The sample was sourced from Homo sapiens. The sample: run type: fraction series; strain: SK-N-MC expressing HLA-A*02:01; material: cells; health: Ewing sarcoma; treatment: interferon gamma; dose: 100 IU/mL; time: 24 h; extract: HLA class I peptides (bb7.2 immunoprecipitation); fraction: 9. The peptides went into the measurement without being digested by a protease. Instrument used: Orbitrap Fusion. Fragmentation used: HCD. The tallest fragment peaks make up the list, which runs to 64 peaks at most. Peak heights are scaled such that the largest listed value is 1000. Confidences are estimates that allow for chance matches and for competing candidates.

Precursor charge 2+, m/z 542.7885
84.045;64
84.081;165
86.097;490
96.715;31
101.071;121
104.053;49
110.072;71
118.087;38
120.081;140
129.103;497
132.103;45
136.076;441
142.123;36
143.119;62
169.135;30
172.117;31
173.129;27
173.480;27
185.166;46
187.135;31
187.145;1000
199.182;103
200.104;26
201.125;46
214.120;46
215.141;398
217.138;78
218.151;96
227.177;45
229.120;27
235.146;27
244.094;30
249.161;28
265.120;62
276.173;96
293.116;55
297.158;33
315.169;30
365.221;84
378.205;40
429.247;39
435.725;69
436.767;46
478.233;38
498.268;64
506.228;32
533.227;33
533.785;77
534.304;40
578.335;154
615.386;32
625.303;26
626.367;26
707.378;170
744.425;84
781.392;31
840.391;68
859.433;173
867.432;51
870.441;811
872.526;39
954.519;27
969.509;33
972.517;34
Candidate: TLYEGGVFKA [very high]
Mods: none
Molecular formula: C51H77N11O15
Calculated mass: 1083.5601 Da
Intensity explained: 67%
Cleavages seen: 6 of 9
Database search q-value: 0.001
Source protein: Ubiquitin-conjugating enzyme E2 G1 (UBE2G1, P62253)
Species: Homo sapiens
Order not shown by the fragments: T1-L2, G5-V7
Identified fragments: y2 (218.15) | y3 (365.22) | y6 (578.34) | y7 (707.38) | y8 (870.44) | y8²⁺ (435.73) | b2 (215.14) | b3 (378.21) | b8 (867.43) | b9²⁺ (498.27) | y2-NH3 (201.13) | a2 (187.15) | prec-H2O²⁺ (533.79) | GGV internal (214.12) | EGG internal (244.09) | YE-CO internal (265.12) | FK internal (276.17) | YE internal (293.12) | Imm-E-H2O (84.05) | Imm-K-NH3 (84.08) | Imm-L/I (86.10) | Imm-F (120.08) | Imm-Y (136.08)